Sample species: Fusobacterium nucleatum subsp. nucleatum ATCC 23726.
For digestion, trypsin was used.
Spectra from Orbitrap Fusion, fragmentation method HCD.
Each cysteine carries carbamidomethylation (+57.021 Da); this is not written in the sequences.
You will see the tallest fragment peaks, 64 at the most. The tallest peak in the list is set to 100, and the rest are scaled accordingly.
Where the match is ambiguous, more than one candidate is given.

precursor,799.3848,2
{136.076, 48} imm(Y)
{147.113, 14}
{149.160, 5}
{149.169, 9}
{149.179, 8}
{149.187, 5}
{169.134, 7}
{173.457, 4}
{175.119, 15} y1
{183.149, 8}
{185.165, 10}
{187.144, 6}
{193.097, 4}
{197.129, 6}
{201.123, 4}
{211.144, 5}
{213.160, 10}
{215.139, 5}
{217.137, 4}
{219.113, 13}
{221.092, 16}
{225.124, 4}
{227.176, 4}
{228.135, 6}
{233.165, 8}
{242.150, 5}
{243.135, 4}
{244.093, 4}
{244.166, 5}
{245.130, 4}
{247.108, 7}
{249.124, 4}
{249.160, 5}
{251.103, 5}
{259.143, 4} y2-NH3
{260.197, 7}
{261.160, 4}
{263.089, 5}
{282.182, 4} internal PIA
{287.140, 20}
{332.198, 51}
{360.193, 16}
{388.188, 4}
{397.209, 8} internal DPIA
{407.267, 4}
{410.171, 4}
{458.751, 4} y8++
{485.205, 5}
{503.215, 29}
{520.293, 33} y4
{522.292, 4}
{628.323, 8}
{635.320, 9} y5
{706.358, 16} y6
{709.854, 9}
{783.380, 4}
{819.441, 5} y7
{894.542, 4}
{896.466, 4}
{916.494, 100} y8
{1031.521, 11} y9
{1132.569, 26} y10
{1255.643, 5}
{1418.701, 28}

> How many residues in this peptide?
The peptide is 13 residues long.

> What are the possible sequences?
#1 [Acetyl]-M[Oxidation]YLTDPIADMLTR (high)